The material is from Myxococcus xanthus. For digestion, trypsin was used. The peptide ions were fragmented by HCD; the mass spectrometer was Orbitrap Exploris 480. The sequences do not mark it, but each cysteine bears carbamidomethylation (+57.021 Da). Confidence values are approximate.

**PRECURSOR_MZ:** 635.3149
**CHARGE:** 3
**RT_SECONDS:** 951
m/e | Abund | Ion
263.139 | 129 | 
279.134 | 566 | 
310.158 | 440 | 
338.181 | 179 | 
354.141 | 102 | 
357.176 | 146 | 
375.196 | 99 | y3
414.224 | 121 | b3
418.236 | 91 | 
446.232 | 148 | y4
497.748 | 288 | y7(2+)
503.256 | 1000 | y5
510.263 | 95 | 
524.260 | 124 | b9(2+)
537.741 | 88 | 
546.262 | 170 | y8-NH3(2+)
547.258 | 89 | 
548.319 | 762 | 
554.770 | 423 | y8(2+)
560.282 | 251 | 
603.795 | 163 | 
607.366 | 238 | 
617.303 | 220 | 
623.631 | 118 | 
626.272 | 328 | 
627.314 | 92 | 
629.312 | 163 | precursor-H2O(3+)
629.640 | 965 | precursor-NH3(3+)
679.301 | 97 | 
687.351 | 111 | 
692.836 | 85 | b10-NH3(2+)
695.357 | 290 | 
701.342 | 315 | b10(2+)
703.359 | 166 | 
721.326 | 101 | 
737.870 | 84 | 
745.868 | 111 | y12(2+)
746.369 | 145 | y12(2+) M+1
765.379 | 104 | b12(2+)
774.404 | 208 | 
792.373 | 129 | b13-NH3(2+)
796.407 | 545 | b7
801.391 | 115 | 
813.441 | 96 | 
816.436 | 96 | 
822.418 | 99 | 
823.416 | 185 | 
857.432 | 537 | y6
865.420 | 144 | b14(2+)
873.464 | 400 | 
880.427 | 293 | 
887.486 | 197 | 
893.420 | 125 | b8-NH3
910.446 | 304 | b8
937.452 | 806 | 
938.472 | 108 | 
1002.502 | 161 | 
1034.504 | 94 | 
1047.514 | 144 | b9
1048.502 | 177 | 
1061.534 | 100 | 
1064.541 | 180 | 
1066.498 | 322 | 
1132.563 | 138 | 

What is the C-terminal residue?
Residue: arginine (R).

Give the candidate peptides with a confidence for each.
WARPVADNHK[Biotin]GAAER
Confidence in the match: 90%
Alternatives: none close

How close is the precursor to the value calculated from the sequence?
The theoretical m/z is 635.3163, which gives an error of -2.2 ppm.

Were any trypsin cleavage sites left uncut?
Count: 0.